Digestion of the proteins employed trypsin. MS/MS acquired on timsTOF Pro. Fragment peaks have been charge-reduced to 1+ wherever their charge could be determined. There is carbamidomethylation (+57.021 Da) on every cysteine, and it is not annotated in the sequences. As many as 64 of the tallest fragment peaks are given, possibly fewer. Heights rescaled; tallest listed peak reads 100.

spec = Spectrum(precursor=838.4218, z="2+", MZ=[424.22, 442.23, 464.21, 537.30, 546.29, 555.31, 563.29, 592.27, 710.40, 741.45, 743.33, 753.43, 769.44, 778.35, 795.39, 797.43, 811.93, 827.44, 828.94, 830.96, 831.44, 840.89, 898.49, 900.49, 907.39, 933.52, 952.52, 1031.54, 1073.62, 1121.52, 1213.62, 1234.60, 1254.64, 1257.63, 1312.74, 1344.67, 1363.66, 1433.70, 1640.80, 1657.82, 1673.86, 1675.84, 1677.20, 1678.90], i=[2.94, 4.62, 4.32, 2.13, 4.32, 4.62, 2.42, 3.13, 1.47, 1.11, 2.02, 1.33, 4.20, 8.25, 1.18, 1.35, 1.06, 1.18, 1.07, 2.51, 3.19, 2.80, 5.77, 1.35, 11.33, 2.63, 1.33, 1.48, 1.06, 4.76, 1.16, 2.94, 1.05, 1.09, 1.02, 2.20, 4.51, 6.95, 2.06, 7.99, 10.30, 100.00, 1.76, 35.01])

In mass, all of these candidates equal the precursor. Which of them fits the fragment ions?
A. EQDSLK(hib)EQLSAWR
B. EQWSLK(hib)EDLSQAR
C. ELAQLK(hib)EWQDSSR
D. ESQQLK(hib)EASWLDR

Option C: ELAQLK(hib)EWQDSSR. b and y ions matched to peaks: 0 for A, 0 for B, 11 for C and 0 for D.

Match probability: 0.90
Marked peaks:
464.21 → y4
592.27 → y5 +Q
778.35 → y6 +W
907.39 → y7 +E
1121.52 → y8 +K(hib)
1234.60 → y9 +L
1433.70 → y11 +AQ
442.23 → b4
555.31 → b5 +L
769.44 → b6 +K(hib)
898.49 → b7 +E
424.22 → b4-H2O
537.30 → b5-H2O
741.45 → a6